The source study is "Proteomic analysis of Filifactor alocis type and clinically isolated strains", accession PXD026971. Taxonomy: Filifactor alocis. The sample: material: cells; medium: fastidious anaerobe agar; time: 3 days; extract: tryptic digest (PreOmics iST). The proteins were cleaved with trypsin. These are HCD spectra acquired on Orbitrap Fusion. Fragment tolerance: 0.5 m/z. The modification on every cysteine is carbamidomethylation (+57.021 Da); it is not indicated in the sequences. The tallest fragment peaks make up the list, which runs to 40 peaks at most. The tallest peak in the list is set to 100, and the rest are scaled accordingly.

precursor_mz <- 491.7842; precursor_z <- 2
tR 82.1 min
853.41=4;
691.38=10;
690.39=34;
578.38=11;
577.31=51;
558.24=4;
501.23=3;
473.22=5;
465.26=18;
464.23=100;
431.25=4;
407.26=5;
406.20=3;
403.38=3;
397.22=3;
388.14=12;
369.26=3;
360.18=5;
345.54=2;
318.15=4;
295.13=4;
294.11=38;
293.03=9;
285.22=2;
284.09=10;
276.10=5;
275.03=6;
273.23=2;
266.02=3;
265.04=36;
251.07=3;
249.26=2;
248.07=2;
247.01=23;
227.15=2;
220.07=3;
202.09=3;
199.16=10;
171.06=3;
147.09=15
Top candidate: EYLIGLFK
Assignment confidence: 99%
PTMs: none
Elemental formula: C49H75N9O12
Calculated monoisotopic mass: 981.5535 Da
Precursor mass error: +0.3 ppm
Bonds covered: 7 of 7
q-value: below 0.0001
Species: Filifactor alocis
Neutral mass: 981.554 Da
Order not shown by the fragments: none
Assigned peaks:
- y1 +K, 147.09
- y2 +F, 294.11
- y3 +L, 407.26
- y4 +G, 464.23
- y5 +I, 577.31
- y6 +L, 690.39
- y7 +Y, 853.41
- b2 +EY, 293.03
- b3 +L, 406.20
- b2-H2O, 275.03
- b3-H2O, 388.14
- b4-H2O, 501.23
- b5-H2O, 558.24
- a2, 265.04
- y4 iso1, 465.26
- y5 iso1, 578.38
- y6 iso1, 691.38